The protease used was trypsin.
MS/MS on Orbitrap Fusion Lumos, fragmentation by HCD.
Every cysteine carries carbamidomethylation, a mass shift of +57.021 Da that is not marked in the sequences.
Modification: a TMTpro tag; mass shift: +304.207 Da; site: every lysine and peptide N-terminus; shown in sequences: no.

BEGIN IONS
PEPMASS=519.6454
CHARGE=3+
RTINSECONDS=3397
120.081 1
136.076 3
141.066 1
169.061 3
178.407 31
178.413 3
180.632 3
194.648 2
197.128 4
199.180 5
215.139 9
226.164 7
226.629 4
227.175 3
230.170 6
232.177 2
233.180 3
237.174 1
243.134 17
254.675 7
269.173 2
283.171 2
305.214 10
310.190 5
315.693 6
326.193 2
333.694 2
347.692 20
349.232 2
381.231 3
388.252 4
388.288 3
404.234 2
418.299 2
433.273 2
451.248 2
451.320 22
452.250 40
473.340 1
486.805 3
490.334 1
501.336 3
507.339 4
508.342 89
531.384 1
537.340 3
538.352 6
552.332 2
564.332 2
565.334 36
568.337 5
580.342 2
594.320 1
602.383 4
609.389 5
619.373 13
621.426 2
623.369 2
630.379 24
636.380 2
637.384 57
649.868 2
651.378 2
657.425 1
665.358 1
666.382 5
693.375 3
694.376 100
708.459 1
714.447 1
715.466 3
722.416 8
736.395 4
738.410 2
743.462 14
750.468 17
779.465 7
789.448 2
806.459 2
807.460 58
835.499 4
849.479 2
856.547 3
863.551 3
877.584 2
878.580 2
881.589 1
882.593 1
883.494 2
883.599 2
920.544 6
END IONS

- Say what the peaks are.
  451.320 y1 +K, 226.164 y1 2+, 508.342 y2 +G, 254.675 y2 2+, 637.384 y3 +E, 750.468 y4 +L, 863.551 y5 +I, 452.250 b1 +M(+15.99), 565.334 b2 +L, 694.376 b3 +E, 807.460 b4 +I, 920.544 b5 +L, 490.334 y2-H2O, 619.373 y3-H2O, 310.190 y3-H2O 2+, 501.336 b2-CH4SO, 630.379 b3-CH4SO, 743.462 b4-CH4SO, 789.448 b4-H2O, 856.547 b5-CH4SO, 537.340 a2, 666.382 a3, 779.465 a4, 199.180 int(IL-CO), 215.139 int(LE-CO), 227.175 int(IL), 243.134 int(LE), 305.214 tag ion

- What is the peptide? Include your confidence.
  M(+15.99)LEILEGK, 99%

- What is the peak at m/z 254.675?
  Ion y2 2+ is the peak at m/z 254.675: the last 2 residues (GK), charge 2+.